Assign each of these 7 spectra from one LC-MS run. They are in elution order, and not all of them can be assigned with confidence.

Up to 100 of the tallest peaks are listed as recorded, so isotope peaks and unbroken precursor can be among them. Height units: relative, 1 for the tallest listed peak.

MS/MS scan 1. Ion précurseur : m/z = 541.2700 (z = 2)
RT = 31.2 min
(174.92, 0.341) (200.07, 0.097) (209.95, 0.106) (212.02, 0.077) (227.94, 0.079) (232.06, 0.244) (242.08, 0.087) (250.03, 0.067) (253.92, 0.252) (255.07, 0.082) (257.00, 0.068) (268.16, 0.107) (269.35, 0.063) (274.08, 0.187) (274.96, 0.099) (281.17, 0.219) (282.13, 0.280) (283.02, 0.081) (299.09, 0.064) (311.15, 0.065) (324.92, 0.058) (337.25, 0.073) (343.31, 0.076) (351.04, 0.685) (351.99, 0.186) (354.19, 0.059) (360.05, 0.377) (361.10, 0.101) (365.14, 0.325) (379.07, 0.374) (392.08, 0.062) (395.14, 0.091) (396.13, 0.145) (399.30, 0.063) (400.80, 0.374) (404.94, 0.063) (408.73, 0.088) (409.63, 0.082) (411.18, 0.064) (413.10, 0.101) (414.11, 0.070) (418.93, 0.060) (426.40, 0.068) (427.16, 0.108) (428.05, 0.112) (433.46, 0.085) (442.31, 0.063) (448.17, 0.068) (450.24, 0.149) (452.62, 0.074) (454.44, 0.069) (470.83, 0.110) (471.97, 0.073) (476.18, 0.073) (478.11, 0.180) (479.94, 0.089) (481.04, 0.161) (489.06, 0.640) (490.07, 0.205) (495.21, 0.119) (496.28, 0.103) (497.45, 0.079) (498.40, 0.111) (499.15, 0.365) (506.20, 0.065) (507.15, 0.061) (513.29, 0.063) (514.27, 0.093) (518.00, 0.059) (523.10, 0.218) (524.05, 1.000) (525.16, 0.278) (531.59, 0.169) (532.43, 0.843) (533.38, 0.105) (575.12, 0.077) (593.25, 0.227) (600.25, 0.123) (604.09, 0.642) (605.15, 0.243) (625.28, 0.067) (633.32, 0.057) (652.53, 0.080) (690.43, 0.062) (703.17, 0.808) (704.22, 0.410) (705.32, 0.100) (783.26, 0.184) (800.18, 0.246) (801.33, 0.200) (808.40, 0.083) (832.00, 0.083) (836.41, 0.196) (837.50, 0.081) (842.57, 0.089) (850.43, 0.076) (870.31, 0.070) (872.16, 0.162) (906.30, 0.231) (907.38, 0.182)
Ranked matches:
#1 LN[Ammonia-loss]APVDEQGR (0.50)
Ions assigned:
174.92 → y1
232.06 → y2
253.92 → a3
282.13 → b3
351.04 → a4
360.05 → y3
379.07 → b4
400.80 → y7^2+
478.11 → b5
489.06 → y4
490.07 → y4 M+1
532.43 → prec-H2O^2+
575.12 → b6-H2O
604.09 → y5
605.15 → y5 M+1
703.17 → y6
704.22 → y6 M+1
783.26 → y7-NH3
800.18 → y7

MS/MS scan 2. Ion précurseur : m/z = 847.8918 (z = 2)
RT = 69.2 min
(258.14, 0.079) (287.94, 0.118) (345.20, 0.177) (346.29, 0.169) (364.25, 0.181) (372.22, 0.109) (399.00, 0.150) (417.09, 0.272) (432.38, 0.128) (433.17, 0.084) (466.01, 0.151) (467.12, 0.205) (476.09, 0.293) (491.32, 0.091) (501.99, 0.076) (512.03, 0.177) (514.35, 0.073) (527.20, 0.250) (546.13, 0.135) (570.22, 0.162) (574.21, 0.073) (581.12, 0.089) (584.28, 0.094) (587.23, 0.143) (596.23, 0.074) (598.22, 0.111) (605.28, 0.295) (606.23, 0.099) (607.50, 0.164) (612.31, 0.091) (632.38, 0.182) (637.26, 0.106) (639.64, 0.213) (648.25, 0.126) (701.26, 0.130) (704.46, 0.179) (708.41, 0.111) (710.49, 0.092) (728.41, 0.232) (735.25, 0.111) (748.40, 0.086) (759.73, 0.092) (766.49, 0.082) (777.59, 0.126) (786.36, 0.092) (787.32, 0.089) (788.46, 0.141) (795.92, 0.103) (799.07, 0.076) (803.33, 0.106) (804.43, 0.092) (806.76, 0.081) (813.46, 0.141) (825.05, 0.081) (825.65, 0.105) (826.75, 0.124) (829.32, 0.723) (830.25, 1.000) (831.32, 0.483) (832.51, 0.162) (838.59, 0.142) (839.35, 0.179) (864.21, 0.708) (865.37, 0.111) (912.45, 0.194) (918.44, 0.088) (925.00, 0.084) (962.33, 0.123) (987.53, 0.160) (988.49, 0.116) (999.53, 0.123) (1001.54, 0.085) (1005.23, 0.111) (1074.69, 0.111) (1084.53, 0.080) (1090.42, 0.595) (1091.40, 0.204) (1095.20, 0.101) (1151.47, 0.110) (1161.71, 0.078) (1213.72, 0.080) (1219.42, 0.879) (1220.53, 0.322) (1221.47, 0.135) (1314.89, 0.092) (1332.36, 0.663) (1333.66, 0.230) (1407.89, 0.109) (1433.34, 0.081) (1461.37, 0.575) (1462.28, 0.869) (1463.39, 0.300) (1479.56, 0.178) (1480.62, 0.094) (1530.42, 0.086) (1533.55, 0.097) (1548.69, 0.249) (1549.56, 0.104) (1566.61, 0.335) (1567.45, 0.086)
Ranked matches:
#1 [Formyl]-MQEQYRPEEIESK (0.90)
Matched intensity: 38%
Ions assigned:
287.94 → b2
399.00 → b3-H2O
417.09 → b3
476.09 → y4
527.20 → b4-H2O
587.23 → y5-H2O
605.28 → y5
606.23 → y5 M+1
704.46 → y11^2+
831.32 → y7
832.51 → y7 M+1
864.21 → b6
865.37 → b6 M+1
987.53 → y8
988.49 → y8 M+1
1090.42 → b8
1091.40 → b8 M+1
1219.42 → b9
1220.53 → b9 M+1
1332.36 → b10
1461.37 → b11
1548.69 → b12
1549.56 → b12 M+1

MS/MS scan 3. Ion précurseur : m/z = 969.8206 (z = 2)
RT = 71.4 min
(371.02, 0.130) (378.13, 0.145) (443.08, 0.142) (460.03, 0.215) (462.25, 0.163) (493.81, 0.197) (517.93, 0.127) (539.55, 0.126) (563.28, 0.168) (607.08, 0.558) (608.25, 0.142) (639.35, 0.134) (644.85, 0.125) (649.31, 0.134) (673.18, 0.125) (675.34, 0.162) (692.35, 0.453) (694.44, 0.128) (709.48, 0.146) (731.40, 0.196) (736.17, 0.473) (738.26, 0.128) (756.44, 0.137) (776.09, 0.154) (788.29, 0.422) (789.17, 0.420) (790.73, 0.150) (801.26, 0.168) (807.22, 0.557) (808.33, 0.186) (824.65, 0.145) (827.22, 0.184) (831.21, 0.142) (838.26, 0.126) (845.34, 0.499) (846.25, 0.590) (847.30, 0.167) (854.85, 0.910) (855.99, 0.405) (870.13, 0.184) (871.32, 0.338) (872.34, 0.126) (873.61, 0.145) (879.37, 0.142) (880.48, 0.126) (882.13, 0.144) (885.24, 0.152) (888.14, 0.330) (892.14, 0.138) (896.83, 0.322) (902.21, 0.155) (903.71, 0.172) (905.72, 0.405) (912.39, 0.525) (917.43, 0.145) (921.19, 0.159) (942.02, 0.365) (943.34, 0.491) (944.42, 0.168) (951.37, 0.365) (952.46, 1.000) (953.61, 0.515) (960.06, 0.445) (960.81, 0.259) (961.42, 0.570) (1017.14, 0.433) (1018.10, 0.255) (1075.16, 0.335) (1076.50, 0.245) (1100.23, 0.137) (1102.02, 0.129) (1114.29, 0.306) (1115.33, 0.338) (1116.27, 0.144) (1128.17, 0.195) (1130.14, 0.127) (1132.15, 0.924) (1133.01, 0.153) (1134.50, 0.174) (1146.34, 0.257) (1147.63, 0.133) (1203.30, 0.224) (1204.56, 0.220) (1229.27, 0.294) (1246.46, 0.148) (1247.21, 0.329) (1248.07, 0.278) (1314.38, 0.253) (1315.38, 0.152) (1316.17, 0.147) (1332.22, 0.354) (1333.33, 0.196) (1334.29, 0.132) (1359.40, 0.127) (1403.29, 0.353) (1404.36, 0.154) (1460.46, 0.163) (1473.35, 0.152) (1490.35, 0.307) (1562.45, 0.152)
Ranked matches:
#1 DDFANETADDAEAGDSEE with a calcium ion in place of two protons (+37.947 Da) (unlocalised) (0.90)
Ions assigned:
378.13 → b3
607.08 → y6
608.25 → y6 M+1
692.35 → b6
736.17 → y7
776.09 → b7-NH3
807.22 → y8
808.33 → y8 M+1
846.25 → b8-H2O
960.81 → prec-H2O^2+
1017.14 → b9
1018.10 → b9 M+1
1075.16 → y10
1128.17 → y11-H2O
1132.15 → b10
1133.01 → b10 M+1
1146.34 → y11
1203.30 → b11
1229.27 → y12-H2O
1247.21 → y12
1248.07 → y12 M+1
1332.22 → b12
1333.33 → b12 M+1
1403.29 → b13
1404.36 → b13 M+1
1460.46 → b14
1473.35 → y14-NH3
1490.35 → y14

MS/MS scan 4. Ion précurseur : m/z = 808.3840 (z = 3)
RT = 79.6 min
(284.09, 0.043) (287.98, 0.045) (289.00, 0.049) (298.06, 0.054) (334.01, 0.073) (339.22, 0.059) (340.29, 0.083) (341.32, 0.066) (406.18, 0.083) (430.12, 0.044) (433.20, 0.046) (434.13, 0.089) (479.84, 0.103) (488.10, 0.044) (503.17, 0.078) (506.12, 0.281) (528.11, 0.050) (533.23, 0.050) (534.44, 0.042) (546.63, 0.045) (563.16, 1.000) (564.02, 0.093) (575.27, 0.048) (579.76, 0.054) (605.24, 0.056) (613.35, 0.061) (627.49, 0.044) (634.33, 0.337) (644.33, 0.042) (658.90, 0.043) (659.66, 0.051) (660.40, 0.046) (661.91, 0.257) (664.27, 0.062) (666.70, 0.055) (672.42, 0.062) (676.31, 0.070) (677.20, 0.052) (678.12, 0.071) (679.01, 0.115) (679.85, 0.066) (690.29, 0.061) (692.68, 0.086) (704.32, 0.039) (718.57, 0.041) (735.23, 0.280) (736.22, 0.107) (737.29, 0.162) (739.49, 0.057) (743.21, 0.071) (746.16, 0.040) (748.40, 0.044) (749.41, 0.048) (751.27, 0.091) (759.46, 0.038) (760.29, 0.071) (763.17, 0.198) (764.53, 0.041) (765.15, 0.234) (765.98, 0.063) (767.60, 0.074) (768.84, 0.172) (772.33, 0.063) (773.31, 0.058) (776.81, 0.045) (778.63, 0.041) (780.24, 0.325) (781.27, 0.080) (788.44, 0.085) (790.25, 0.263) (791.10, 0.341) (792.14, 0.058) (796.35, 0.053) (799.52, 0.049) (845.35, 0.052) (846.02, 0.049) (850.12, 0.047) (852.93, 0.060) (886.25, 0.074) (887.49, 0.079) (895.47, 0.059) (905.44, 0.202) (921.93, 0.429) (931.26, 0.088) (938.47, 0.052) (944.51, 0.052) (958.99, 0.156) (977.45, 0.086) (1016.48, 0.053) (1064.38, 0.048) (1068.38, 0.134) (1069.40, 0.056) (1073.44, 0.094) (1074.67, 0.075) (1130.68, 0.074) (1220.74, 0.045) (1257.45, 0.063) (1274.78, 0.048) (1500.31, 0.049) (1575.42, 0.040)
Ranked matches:
#1 [Delta:H(2)C(2)]-TASSGDYNKNQYYGITAGPAYR (0.65)
Ions assigned:
430.12 → b5
488.10 → y4-H2O
506.12 → y4
563.16 → y5
564.02 → y5 M+1
634.33 → y6
735.23 → y7
736.22 → y7 M+1
737.29 → y13^2+
751.27 → b13-NH3^2+ or b13-H2O^2+
788.44 → b14^2+
895.47 → b16^2+
905.44 → y9
921.93 → b17-H2O^2+
1064.38 → b10
1068.38 → y10

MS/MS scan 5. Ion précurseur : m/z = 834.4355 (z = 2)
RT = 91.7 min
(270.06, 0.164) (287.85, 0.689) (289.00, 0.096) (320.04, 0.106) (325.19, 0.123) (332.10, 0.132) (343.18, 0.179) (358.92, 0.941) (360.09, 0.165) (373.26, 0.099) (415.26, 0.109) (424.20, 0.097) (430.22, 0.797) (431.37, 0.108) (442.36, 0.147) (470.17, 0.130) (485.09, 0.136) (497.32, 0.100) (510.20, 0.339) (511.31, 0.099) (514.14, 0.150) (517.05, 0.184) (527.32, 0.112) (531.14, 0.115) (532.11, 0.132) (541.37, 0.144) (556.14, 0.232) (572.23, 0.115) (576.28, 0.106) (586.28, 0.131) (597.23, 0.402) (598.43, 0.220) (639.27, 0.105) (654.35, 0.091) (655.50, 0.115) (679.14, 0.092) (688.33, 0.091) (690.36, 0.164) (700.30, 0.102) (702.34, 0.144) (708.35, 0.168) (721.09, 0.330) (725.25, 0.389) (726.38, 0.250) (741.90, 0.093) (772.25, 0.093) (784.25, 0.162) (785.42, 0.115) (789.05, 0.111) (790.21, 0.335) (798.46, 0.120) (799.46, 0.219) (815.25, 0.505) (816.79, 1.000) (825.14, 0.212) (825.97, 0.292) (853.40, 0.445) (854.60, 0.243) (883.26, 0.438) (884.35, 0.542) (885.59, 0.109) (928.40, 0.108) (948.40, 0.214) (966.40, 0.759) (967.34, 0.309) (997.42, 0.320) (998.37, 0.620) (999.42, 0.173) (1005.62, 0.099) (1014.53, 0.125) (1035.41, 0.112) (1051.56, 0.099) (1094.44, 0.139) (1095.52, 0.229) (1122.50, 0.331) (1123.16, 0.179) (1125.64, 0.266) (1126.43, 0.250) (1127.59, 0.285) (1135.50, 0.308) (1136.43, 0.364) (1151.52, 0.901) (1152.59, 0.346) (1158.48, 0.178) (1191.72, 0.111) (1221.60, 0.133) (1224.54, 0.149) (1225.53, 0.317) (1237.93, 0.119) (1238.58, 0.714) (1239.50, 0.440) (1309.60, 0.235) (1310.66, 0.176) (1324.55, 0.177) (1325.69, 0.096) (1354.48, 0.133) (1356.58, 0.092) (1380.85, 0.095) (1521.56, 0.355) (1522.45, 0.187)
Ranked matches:
#1 [Formyl]-MQAASGQLQQSHLLK (0.60)
Ions assigned:
287.85 → b2
358.92 → b3
360.09 → b3 M+1
373.26 → y3
430.22 → b4
431.37 → b4 M+1
510.20 → y4
511.31 → y4 M+1
517.05 → b5
556.14 → b6-H2O
576.28 → y10^2+
597.23 → y5
725.25 → y6
815.25 → b8
853.40 → y7
948.40 → y8-H2O
966.40 → y8
967.34 → y8 M+1
1094.44 → y9
1151.52 → y10
1152.59 → y10 M+1
1158.48 → b11
1238.58 → y11
1239.50 → y11 M+1
1309.60 → y12
1310.66 → y12 M+1
1521.56 → b14
1522.45 → b14 M+1

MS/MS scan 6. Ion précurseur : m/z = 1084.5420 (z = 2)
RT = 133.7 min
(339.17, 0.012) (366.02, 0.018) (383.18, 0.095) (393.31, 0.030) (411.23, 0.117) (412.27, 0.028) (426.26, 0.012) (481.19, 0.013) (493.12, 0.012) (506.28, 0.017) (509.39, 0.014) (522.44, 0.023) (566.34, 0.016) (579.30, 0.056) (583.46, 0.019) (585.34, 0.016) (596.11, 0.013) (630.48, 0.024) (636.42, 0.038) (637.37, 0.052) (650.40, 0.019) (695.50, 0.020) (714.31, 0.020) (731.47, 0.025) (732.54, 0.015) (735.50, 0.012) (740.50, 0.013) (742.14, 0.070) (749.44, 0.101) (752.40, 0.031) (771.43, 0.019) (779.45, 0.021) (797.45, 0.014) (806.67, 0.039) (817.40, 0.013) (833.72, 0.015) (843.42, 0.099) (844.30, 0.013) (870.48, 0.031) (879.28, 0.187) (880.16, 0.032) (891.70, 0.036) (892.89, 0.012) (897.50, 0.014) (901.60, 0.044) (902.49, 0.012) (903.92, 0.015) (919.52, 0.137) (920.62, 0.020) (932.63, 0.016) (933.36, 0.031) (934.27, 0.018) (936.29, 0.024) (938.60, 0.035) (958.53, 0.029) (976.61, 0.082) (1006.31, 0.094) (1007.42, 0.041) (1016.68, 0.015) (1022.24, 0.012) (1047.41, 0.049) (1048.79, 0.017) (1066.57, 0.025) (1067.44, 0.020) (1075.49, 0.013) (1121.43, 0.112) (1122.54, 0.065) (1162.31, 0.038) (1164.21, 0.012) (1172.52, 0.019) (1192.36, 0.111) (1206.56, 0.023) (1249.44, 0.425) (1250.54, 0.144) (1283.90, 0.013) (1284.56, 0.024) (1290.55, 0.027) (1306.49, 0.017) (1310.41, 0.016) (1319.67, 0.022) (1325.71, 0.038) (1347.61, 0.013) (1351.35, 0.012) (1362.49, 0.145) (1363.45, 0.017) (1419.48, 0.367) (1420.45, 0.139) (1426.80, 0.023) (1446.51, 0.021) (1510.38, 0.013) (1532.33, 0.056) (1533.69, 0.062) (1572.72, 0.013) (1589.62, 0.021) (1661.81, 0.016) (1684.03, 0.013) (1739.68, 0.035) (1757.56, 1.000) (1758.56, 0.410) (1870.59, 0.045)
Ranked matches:
#1 SPLLPQLGLGADYTYSN[Ammonia-loss]GYR (0.65)
Ions assigned:
383.18 → a4
393.31 → b4-H2O
411.23 → b4
412.27 → b4 M+1
579.30 → y5
636.42 → b6
731.47 → b7-H2O
732.54 → b7-H2O M+1
742.14 → y6
749.44 → b7
843.42 → y7
844.30 → y7 M+1
879.28 → y16^2+
901.60 → b9-H2O
919.52 → b9
920.62 → b9 M+1
958.53 → b10-H2O
976.61 → b10
1006.31 → y8
1007.42 → y8 M+1
1047.41 → b11
1121.43 → y9
1122.54 → y9 M+1
1192.36 → y10
1249.44 → y11
1250.54 → y11 M+1
1325.71 → b13
1362.49 → y12
1363.45 → y12 M+1
1419.48 → y13
1420.45 → y13 M+1
1426.80 → b14
1589.62 → b15
1739.68 → y16-H2O
1757.56 → y16
1758.56 → y16 M+1

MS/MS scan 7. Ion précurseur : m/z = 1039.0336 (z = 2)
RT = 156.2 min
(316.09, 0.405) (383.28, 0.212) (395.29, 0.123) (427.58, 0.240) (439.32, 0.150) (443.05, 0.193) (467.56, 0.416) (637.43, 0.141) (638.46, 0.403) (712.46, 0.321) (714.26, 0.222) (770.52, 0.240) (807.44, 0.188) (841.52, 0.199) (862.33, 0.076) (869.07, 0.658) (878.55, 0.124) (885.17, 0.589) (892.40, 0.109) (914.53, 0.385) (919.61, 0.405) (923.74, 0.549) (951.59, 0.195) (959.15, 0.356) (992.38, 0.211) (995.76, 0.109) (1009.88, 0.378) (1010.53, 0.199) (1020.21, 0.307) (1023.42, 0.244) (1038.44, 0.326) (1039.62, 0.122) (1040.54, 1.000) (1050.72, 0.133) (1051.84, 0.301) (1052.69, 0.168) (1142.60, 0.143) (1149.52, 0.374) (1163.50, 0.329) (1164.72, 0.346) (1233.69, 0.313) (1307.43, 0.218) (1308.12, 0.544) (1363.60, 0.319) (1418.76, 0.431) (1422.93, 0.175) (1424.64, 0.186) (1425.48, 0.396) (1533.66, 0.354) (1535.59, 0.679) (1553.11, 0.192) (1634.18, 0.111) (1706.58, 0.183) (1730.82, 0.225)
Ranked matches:
#1 [Formyl]-NTQAVLDGSLDQFIEASLK (0.85)
Matched intensity: 20%
Ions assigned:
443.05 → b4
637.43 → b6-H2O
770.52 → b7
807.44 → y7
914.53 → b9
1010.53 → b10-NH3
1050.72 → y9
1142.60 → b11
1163.50 → y10
1307.43 → y12
1422.93 → y13
1535.59 → y14
1730.82 → b16

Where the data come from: Source organism: Escherichia coli. Sample details: material: cells. Digestion was done with trypsin. Instrument: LTQ Orbitrap Elite, CID. Low-resolution MS/MS; allow 0.5 m/z on fragment masses.